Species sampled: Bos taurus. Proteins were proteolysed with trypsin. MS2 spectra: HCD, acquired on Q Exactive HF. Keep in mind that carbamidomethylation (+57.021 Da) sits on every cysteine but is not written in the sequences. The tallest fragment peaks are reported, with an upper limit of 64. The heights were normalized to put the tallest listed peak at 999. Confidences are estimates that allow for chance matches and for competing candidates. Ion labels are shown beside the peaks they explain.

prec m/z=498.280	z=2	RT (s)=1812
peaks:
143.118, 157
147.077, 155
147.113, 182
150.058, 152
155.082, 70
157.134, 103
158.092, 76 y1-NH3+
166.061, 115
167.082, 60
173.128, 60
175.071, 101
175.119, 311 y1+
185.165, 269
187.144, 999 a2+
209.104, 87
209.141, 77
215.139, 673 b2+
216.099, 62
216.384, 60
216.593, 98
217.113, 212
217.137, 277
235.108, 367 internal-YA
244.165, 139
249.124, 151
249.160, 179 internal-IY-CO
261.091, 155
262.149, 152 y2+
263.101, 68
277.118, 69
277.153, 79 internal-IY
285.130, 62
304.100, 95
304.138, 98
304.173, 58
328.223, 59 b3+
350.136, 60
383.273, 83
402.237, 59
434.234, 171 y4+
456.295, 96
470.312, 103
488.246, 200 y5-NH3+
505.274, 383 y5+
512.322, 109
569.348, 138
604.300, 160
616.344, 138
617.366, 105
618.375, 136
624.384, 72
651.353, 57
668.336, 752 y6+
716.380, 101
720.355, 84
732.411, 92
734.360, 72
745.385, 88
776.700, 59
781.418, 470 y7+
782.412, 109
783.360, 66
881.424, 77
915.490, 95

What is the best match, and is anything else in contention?
TLIYAATSR
Est. probability: 99%

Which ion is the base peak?
That's a2+ at m/z 187.144, in other words the first 2 residues (TL), charge 1+, minus CO.

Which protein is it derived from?
Ig lamda chain variable region (A0A6B9SBR8), residues 50 to 58.